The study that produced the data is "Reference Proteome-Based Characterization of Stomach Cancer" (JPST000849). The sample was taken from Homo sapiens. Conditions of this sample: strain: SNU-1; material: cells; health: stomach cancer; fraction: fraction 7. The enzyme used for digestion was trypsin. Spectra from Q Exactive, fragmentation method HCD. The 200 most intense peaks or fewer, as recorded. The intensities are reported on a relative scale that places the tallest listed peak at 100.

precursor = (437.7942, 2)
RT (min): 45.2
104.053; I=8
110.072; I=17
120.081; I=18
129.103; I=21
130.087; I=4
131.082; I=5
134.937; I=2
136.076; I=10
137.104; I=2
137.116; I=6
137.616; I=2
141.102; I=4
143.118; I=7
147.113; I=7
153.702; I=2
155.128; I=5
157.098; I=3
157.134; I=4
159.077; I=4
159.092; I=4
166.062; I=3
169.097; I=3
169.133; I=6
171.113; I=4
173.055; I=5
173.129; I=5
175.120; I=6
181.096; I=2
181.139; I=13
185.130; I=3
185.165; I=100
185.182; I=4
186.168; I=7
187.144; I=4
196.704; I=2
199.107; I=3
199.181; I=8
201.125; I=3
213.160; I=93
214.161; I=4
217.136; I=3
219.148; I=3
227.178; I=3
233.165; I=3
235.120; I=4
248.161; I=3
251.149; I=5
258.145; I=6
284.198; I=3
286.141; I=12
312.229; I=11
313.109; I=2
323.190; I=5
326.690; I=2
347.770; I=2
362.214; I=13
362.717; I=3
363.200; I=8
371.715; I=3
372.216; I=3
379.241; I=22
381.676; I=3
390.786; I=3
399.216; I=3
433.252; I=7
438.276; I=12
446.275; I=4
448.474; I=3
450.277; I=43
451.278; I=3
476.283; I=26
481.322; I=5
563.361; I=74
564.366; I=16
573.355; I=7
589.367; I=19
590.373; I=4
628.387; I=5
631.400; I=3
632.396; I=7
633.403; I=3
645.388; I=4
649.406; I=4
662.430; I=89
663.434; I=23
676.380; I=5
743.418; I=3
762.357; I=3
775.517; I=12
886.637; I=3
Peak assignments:
ion	m/z
y1	181.139
y3	379.241
y4	450.277
y5	563.361
y6	662.430
y7	775.517
b2	213.160
b3	312.229
y3-NH3	362.214
y4-NH3	433.252
a2	185.165
internal AP-CO	141.102
internal LA-CO	157.134
internal AP	169.097
internal PT-CO	171.113
internal PT-H2O	181.096
internal LA	185.130
internal PT	199.107
internal VLA	284.198
a2 isotope	186.168
b2 isotope	214.161
y4 isotope	451.278
y5 isotope	564.366
y6 isotope	663.434
Potential peptides:
1) VLVLAPTR(+6.02), probability 99%
PTMs: a heavy SILAC label on R8; Formula: C34[13C]6H73N11O10; Calculated monoisotopic mass: 873.5743 Da; Residues the ladder does not order: P6-T7